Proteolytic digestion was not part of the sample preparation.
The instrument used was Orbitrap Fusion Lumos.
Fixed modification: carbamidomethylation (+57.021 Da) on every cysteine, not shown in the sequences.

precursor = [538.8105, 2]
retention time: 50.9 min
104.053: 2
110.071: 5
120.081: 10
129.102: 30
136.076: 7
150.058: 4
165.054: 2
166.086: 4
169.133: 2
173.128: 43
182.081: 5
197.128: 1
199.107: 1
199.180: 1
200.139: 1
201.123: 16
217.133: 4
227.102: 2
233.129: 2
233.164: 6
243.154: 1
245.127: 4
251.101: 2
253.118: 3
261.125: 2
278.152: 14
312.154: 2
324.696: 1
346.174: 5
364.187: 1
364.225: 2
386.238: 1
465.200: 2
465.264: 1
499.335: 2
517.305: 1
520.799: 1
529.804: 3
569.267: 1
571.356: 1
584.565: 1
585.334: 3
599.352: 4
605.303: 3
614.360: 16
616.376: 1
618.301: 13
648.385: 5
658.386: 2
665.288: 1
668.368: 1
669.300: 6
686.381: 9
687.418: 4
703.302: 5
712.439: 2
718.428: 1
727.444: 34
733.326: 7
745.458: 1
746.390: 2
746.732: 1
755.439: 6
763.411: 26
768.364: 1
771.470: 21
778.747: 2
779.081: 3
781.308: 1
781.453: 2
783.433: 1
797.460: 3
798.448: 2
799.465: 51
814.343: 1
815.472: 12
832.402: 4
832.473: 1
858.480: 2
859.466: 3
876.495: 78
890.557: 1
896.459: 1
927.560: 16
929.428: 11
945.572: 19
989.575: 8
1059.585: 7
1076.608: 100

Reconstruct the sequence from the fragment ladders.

The neutral mass of the precursor (m/z 538.8105, 2+) is 1075.606 Da.

Stepping through the y ions from the C-terminus, beginning from water plus a proton (19.018):
y1 150.058: +131.040 = M
y2 278.152: +128.094 = K
y(n) 648.385: +370.233 = a gap, left open
y(n) 763.411: +115.026 = D
y(n) 876.495: +113.084 = L/I
y(n) 989.575: +113.080 = L/I
MH+ exceeds the last y ion by 87.04, corresponding to S

b series, read from the N-terminus, starting from a proton (1.007):
b2 201.123: +200.116 = a gap, perhaps L/I + S, or T + V
b(n) 585.334: +384.211 = a gap, left open
b(n) 686.381: +101.047 = T
b(n) 799.465: +113.084 = L/I
b(n) 927.560: +128.095 = K
Gap between the last b ion and the whole peptide (MH+, less water): 131.04 = M

Joining the ladders at b 585.334 and y 648.385: 156.10 = R

The matched peptide is SLIDRTIKM, calculated mass 1075.606 Da. These steps cannot tell L from I.

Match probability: 99%
Fragment assignments: 150.058 y1, 278.152 y2, 648.385 y5, 324.696 y5^2, 763.411 y6, 876.495 y7, 989.575 y8, 201.123 b2, 585.334 b5, 686.381 b6, 799.465 b7, 927.560 b8, 261.125 y2-NH3, 746.390 y6-NH3, 858.480 y7-H2O, 859.466 y7-NH3, 668.368 b6-H2O, 781.453 b7-H2O, 173.128 a2, 658.386 a6, 771.470 a7, 529.804 p-H2O^2, 1076.608 p, 499.335 RTIK internal, 104.053 Imm-M
Probably co-isolated: FIQAVRQTL, charge 2, m/z 538.32; its peaks: 517.305 y4, 616.376 y5, 687.418 y6, 815.472 y7